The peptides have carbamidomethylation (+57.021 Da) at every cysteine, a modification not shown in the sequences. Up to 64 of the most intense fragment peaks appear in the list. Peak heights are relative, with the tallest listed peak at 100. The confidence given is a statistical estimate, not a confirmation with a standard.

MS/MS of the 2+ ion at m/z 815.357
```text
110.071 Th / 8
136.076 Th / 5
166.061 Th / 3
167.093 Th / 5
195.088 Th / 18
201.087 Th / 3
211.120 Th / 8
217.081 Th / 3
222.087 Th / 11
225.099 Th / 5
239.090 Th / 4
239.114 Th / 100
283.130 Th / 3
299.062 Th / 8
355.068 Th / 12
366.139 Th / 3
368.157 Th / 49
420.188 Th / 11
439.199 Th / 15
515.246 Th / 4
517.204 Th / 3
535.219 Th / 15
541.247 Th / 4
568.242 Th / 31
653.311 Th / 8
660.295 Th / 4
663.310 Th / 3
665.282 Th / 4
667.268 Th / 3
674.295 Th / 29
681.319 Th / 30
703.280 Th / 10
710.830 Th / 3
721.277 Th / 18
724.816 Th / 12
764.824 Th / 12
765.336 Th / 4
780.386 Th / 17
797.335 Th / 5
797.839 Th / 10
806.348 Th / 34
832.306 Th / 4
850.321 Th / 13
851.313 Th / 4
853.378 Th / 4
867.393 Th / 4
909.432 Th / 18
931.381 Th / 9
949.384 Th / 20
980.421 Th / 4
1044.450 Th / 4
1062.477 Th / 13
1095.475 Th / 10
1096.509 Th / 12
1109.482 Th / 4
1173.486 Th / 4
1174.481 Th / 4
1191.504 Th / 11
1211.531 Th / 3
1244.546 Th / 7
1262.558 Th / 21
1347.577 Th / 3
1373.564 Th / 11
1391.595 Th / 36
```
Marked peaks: 110.07 is immonium H; 136.08 is immonium Y; 201.09 is int(EA); 211.12 is a2; 239.11 is b2; 283.13 is y2; 368.16 is b3; 420.19 is y3; 439.20 is b4; 517.20 is y4-H2O; 535.22 is y4; 568.24 is b5; 663.31 is b6-H2O; 665.28 is b12-H2O 2+; 674.30 is b12 2+; 681.32 is b6; 703.28 is y6-H2O; 721.28 is y6; 724.82 is b13 2+; 764.82 is y13 2+; 780.39 is b7; 806.35 is precursor-H2O 2+; 832.31 is y7-H2O; 850.32 is y7; 909.43 is b8; 931.38 is y8-H2O; 949.38 is y8; 1044.45 is y9-H2O; 1062.48 is y9; 1173.49 is y10-H2O; 1174.48 is y10-NH3; 1191.50 is y10; 1244.55 is y11-H2O; 1262.56 is y11; 1347.58 is b12; 1373.56 is y12-H2O; 1391.60 is y12
Candidates, best first: {"THEAEIVEGEN[+0.9840]HTY": "99%"}
Theoretical neutral mass: 1628.6954 Da | Backbone bonds with an ion: 12 of 13 | Source protein: Filamin-A (FLNA, P21333) | Protein positions: 2185-2198 | Measured neutral mass: 1628.699 Da | Stretches of unproven order: G9-E10

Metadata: The sample was prepared from Homo sapiens. Experimental condition: material: FFPE prostate tissue; extract: whole cell protein extract; method: super-SILAC spike-in, SAX fractionation, Q Exactive. Fragmentation was done with HCD.